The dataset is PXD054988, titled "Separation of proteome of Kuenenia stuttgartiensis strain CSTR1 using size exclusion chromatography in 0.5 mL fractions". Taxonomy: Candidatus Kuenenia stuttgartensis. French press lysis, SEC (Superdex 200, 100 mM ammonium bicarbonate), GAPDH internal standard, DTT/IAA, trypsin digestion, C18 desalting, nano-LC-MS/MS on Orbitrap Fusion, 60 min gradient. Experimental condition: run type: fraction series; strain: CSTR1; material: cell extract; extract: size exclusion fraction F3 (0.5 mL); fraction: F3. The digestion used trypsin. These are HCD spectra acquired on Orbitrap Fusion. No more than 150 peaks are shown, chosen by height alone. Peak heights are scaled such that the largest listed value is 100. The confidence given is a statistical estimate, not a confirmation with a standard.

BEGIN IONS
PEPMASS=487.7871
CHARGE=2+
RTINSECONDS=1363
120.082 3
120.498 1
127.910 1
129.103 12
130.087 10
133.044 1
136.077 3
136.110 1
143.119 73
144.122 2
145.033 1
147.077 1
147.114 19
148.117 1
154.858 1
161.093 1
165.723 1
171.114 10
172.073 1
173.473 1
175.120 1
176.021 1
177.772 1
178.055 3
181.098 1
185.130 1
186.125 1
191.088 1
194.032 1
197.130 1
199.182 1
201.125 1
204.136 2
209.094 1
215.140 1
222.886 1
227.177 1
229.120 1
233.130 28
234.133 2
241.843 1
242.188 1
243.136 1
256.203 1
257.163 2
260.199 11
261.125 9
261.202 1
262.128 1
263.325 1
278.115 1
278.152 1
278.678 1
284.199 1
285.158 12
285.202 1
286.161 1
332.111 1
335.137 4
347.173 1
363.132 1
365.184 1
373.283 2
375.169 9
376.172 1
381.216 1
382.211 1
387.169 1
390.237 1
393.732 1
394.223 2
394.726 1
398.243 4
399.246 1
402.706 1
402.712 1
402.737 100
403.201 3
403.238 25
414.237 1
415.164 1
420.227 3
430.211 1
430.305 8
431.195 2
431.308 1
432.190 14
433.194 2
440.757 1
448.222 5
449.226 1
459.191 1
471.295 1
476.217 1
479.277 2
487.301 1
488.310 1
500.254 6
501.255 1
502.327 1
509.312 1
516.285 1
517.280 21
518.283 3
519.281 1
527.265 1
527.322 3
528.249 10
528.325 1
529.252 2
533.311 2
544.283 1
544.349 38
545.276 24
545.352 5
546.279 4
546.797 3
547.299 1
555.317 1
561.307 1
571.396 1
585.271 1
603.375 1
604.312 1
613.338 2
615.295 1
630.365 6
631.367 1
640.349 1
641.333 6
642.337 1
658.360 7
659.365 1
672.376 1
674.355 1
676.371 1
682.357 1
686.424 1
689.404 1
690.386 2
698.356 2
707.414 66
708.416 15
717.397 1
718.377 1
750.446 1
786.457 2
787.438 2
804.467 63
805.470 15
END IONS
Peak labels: {"147.114": "y1", "260.199": "y2", "373.283": "y3", "430.305": "y4", "544.349": "y5", "707.414": "y6", "804.467": "y7", "402.737": "y7(2+)", "171.114": "b2", "545.276": "b5", "129.103": "y1-H2O", "130.087": "y1-NH3", "242.188": "y2-H2O", "527.322": "y5-NH3", "690.386": "y6-NH3", "787.438": "y7-NH3", "394.223": "y7-NH3(2+)", "527.265": "b5-H2O", "528.249": "b5-NH3", "585.271": "b6-NH3", "698.356": "b7-NH3", "143.119": "a2", "517.280": "a5", "479.277": "precursor-NH3(2+)", "172.073": "int NG", "199.182": "int LI-CO", "227.177": "int LI", "233.130": "int PY-CO", "261.125": "int PY", "278.115": "int YN", "284.199": "int GLI", "285.158": "int NGL", "335.137": "int YNG", "375.169": "int PYN", "398.243": "int NGLI", "432.190": "int PYNG", "448.222": "int YNGL", "658.360": "int PYNGLI", "136.077": "immonium Y", "144.122": "a2 13C", "148.117": "y1 13C", "234.133": "int PY-CO 13C", "261.202": "y2 13C", "262.128": "int PY 13C", "286.161": "int NGL 13C", "376.172": "int PYN 13C", "394.726": "y7-NH3(2+) 13C", "399.246": "int NGLI 13C", "403.238": "y7(2+) 13C", "431.308": "y4 13C", "433.194": "int PYNG 13C", "449.226": "int YNGL 13C", "518.283": "a5 13C", "528.325": "y5-NH3 13C", "529.252": "b5-NH3 13C", "545.352": "y5 13C", "546.279": "b5 13C", "659.365": "int PYNGLI 13C", "708.416": "y6 13C", "805.470": "y7 13C"}
Proposed peptide: GIPYNGLIK
Probability: 0.99
Mass error: -0.0 ppm; Source protein: Hypothetical (Diheme) protein (KsCSTR_07890, Q1PZE6); Species: Kuenenia stuttgartiensis; Residues the ladder does not order: G1-I2